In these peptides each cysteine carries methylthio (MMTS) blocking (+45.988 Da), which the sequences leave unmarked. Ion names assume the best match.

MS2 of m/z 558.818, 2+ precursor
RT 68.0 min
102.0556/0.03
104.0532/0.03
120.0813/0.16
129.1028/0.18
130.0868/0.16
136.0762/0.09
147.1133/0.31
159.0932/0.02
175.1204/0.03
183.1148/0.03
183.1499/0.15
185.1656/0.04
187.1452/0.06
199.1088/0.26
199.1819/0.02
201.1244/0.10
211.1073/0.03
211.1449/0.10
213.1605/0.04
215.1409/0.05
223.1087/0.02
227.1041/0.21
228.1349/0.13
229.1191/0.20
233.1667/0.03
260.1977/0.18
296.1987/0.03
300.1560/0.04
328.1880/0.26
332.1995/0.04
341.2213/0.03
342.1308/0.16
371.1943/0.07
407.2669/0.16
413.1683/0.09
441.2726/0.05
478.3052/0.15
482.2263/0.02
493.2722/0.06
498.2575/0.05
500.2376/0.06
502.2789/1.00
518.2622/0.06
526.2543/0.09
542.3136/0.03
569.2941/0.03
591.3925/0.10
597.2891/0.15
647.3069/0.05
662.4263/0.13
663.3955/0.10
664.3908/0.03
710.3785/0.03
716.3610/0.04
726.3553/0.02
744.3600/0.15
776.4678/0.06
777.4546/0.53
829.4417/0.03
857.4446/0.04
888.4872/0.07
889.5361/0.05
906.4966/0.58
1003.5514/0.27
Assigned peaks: [(147.1133, "y(1)"), (260.1977, "y(2)"), (407.2669, "y(3)"), (478.3052, "y(4)"), (591.3925, "y(5)"), (296.1987, "y(5)^2"), (662.4263, "y(6)"), (777.4546, "y(7)"), (906.4966, "y(8)"), (1003.5514, "y(9)"), (502.2789, "y(9)^2"), (211.1449, "b(2)"), (526.2543, "b(5)"), (710.3785, "b(7)"), (857.4446, "b(8)"), (129.1028, "y(1)-H2O"), (130.0868, "y(1)-NH3"), (888.4872, "y(8)-H2O"), (493.2722, "y(9)-H2O^2"), (183.1499, "a(2)"), (498.2575, "a(5)"), (199.1088, "internal PE-CO"), (227.1041, "internal PE"), (300.1560, "internal DAL"), (332.1995, "internal LAF"), (342.1308, "internal PED"), (371.1943, "internal DALA"), (413.1683, "internal PEDA"), (597.2891, "internal PEDALA"), (102.0556, "Imm-E"), (120.0813, "Imm-F")]
Possible sequences:
1) LPEDALAFLK, 99%
PTMs: none
Elemental formula: C53H85N11O15
Theoretical neutral mass: 1115.6227 Da
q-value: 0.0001
From protein: tRNA (guanine(37)-N(1))-methyltransferase (TRM5, P38793)
Organism: Saccharomyces cerevisiae
Observed mass: 1115.621 Da
Residues the ladder does not order: none

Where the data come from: The sample is from Saccharomyces cerevisiae. The sample: material: mitochondria; method: Orbitrap Exploris 480, DDA positive mode. Digestion protease: trypsin.